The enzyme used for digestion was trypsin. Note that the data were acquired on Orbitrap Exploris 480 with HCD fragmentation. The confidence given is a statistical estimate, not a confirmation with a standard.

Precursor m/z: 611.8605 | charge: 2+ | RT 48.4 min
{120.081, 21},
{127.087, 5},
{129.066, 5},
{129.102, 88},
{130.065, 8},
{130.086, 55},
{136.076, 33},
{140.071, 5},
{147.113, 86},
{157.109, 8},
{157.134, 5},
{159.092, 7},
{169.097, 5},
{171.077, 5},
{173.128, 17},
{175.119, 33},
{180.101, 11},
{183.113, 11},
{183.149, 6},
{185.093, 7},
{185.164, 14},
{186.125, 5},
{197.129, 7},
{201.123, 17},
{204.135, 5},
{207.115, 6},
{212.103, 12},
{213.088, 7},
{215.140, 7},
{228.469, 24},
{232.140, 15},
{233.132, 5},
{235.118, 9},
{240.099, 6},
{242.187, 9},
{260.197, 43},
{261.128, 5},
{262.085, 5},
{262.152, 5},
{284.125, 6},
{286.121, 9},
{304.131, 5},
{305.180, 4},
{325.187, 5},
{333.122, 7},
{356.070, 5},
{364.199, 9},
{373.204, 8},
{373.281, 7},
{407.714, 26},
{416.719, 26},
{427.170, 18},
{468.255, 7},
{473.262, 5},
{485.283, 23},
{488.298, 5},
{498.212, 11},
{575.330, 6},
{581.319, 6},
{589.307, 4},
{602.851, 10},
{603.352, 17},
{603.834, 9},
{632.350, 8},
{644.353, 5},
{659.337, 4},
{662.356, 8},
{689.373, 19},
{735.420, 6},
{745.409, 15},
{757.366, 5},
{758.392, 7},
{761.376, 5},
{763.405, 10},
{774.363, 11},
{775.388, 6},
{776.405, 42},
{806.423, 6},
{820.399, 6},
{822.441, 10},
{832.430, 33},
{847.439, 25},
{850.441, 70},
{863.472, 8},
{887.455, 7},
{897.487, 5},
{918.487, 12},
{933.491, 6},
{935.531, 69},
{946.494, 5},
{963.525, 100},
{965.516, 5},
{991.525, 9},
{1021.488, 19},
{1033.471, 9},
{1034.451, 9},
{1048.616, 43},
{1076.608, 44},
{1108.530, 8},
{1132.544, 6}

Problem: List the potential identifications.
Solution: RIAFSSTSLLK (confidence 99%)

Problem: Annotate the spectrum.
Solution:
mz,ion
120.081,F immonium
129.102,y1-H2O
130.086,y1-NH3
147.113,y1
173.128,int. SL-CO
183.113,int. SL-H2O
201.123,int. SL
242.187,y2-H2O
260.197,y2
373.204,b7-H2O++
373.281,y3
416.719,b8-H2O++
473.262,b9-H2O++
488.298,b4
575.330,b5
602.851,p-H2O++
603.352,p-NH3++
644.353,b6-H2O
662.356,b6
735.420,y7
763.405,b7
822.441,a8
832.430,b8-H2O
850.441,b8
935.531,a9
946.494,b9-NH3
963.525,b9
1048.616,a10
1076.608,b10